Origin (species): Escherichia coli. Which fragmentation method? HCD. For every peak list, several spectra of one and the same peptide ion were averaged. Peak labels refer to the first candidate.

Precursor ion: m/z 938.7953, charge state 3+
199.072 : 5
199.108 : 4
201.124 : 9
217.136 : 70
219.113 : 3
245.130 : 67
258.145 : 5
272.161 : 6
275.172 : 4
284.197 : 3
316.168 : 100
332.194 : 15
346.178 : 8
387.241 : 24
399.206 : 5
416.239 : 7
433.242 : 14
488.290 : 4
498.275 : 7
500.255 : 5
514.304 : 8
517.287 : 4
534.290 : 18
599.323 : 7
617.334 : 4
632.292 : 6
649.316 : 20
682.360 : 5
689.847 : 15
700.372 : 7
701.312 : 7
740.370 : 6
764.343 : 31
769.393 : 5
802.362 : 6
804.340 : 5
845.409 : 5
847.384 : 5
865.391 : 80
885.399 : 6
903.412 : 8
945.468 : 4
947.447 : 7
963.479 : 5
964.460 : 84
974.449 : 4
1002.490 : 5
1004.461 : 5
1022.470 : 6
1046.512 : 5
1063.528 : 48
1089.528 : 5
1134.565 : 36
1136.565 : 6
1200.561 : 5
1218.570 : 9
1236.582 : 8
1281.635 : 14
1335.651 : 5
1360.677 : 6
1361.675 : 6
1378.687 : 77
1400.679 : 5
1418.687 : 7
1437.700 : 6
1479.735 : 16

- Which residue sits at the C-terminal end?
  Lysine (K)

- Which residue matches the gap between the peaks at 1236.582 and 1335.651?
  For a gap of 99.069, the match is valine (V), with residue mass 99.068.

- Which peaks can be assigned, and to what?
  m/z 316.168: b3
m/z 964.460: y9
m/z 865.391: y8
m/z 1378.687: y13
m/z 217.136: a2
m/z 245.130: b2
m/z 1063.528: y10
m/z 1134.565: y11
m/z 764.343: y7
m/z 649.316: y6
m/z 534.290: y5
m/z 1479.735: y14
m/z 689.847: y13++
m/z 332.194: y3
m/z 433.242: y4
m/z 1281.635: y12
m/z 201.124: int VT
m/z 1218.570: b13-H2O
m/z 514.304: int PFAVV
m/z 346.178: int TPF
m/z 1236.582: b13
m/z 498.275: b5-H2O
m/z 1418.687: b15-H2O
m/z 700.372: b7-H2O
m/z 599.323: b6-H2O
m/z 740.370: y14++
m/z 632.292: y6-NH3
m/z 1361.675: y13-H2O isotope
m/z 272.161: int AVT
m/z 1360.677: y13-H2O
m/z 1002.490: b11-H2O
m/z 847.384: y8-H2O
m/z 1335.651: b14
m/z 963.479: b10
m/z 1089.528: b12-H2O
m/z 258.145: y2-NH3
m/z 945.468: b10-H2O
m/z 617.334: b6
m/z 275.172: y2
m/z 199.108: int TP
m/z 284.197: int IAV
m/z 219.113: int FA

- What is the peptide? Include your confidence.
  {"MIAVTTTSGTGSEVTPFAVVTDDTTGQK": "confident, 99%"}